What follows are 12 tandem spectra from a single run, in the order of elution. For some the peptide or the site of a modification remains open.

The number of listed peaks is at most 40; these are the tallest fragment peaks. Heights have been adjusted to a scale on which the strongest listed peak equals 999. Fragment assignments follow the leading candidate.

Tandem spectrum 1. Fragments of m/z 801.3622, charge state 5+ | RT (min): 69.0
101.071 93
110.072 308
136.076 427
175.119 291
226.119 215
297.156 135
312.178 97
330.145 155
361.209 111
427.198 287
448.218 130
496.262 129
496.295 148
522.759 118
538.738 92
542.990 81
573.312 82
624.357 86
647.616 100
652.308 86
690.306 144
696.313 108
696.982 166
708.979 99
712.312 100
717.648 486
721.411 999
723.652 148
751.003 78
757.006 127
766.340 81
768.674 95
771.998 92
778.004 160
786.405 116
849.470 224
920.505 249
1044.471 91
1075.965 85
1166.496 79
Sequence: none found

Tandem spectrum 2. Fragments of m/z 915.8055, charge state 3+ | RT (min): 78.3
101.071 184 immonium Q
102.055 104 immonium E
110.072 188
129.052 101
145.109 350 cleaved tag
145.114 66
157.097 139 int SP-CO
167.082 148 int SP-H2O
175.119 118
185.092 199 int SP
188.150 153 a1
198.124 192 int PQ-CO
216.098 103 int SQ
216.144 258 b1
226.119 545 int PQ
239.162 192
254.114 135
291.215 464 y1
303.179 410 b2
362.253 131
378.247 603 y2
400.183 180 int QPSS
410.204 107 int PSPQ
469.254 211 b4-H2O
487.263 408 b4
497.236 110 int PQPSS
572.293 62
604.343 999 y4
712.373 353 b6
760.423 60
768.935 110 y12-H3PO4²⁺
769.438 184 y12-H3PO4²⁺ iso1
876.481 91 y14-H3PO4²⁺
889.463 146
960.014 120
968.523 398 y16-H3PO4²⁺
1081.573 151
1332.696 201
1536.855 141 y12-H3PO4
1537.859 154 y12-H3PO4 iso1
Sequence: (itraq4)-ASPSPQPSSQPLQINRQT(ph)PESK(itraq4)
Estimated confidence: 90%

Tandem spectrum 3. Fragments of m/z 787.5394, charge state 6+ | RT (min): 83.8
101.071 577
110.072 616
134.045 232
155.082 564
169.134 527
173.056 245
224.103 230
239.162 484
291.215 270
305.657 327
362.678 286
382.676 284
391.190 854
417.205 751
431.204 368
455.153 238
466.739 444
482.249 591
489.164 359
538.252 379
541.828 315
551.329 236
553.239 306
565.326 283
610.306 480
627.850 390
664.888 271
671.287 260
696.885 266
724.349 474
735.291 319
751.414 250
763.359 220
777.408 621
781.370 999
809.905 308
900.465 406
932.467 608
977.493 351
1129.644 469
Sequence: unidentified

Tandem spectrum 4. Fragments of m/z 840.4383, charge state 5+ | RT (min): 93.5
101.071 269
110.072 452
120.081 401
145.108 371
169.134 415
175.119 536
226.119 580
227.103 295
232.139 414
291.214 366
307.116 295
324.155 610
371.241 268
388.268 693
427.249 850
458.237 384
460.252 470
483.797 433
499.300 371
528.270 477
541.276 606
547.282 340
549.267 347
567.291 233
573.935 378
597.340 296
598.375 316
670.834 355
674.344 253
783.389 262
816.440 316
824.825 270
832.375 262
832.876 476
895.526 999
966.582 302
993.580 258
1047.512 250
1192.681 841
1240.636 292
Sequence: no confident match

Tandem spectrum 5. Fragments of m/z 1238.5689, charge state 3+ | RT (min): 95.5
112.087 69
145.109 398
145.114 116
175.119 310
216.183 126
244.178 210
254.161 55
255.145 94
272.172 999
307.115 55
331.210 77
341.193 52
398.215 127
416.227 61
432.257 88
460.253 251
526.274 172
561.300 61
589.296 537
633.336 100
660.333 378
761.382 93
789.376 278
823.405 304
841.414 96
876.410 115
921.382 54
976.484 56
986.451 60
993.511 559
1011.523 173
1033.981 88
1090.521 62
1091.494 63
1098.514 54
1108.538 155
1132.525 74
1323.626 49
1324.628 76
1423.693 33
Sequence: unassigned

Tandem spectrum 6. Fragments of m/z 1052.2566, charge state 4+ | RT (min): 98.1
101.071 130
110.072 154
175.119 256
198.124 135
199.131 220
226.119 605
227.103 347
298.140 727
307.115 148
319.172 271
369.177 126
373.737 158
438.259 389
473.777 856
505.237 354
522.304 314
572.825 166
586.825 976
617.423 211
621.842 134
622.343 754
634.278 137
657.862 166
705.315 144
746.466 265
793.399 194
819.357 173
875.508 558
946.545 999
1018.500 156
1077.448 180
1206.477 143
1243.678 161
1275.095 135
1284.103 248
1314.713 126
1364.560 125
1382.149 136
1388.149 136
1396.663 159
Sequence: not identified

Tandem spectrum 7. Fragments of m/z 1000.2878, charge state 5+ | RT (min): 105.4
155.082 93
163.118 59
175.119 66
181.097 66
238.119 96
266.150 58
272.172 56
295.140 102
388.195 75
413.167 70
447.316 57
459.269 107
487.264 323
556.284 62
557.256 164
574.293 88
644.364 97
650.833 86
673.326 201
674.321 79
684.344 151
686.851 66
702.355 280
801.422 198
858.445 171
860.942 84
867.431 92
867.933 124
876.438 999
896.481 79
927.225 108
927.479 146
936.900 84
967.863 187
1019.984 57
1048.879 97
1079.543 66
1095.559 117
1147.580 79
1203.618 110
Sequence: no confident match

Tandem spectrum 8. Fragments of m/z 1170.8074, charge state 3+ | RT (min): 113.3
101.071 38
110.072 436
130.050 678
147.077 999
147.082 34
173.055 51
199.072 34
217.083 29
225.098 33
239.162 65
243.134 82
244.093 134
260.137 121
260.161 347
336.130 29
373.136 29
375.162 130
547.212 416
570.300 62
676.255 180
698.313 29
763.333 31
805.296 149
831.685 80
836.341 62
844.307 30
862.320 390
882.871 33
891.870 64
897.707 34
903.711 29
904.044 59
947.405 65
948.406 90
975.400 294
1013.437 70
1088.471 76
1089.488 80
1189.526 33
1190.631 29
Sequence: not identified

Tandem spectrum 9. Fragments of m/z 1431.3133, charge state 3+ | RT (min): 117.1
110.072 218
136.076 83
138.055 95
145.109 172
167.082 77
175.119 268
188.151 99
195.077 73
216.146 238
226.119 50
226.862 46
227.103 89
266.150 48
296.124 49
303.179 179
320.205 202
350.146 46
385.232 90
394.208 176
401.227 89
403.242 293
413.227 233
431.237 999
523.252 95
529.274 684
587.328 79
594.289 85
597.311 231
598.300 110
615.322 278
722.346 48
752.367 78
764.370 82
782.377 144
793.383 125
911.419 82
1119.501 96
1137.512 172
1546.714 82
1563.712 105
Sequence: not identified

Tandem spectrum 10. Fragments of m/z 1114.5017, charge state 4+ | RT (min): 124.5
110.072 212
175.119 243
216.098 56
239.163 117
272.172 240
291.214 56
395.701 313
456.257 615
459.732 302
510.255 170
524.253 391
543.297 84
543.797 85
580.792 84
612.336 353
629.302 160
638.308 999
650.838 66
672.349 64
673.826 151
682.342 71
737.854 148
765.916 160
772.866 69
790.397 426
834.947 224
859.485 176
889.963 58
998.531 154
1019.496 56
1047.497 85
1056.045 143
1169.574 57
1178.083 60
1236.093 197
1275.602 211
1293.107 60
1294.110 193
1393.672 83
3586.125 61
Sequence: no confident match

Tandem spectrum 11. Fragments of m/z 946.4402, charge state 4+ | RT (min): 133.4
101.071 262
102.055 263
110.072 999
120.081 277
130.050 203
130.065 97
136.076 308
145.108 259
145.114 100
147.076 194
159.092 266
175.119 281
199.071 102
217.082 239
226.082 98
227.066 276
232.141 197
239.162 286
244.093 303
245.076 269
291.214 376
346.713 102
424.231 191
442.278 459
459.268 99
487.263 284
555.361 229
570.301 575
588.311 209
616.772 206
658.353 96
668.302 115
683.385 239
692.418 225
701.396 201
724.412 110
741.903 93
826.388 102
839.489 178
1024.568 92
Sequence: unassigned

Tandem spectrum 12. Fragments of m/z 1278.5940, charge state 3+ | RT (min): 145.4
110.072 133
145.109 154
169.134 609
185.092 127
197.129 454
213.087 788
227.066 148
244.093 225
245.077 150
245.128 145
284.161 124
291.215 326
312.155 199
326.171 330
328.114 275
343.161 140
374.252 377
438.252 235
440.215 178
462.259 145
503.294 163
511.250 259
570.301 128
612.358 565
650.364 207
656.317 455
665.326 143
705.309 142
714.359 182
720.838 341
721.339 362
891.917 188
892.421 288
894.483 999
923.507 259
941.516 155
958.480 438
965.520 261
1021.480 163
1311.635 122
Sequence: no peptide assigned

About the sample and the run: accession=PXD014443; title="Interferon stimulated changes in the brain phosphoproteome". Derived from Mus musculus. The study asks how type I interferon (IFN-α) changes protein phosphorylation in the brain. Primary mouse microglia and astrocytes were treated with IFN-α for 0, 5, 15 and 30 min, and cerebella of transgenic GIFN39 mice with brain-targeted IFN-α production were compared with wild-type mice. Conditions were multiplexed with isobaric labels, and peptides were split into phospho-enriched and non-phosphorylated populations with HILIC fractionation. Conditions of this sample: material: primary astrocytes; extract: singly phosphorylated peptides; fraction: 2. Protease: trypsin. Instrument used: Q Exactive.